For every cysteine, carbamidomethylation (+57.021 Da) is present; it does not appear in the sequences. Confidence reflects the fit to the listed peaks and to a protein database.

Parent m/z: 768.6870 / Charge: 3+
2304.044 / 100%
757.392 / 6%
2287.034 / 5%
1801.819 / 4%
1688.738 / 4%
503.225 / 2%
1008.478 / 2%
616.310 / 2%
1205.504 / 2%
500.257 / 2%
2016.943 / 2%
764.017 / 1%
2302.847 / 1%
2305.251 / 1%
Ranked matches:
1) CQK[hydroxyisobutyryl]ICDQWDNLGSLTHSR (confidence 40%)
Measured neutral mass: 2303.039 Da
Matched peaks: 500.257 [y4]; 503.225 [b3]; 616.310 [b4]; 757.392 [y7]; 1008.478 [y16^2+]; 1205.504 [b8]; 1688.738 [y14]; 1801.819 [y15]; 2304.044 [parent]

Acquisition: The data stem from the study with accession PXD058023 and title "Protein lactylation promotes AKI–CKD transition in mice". The biological source of the sample is Mus musculus. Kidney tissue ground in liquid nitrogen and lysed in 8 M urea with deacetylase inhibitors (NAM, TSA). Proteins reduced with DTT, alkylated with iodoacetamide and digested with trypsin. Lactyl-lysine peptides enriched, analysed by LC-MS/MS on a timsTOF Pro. Recorded for this sample: material: kidney. Enzymatic digestion was performed using trypsin. Mass spectrometer: timsTOF Pro. Where isotope peaks gave a fragment's charge, it was converted to its singly charged m/z.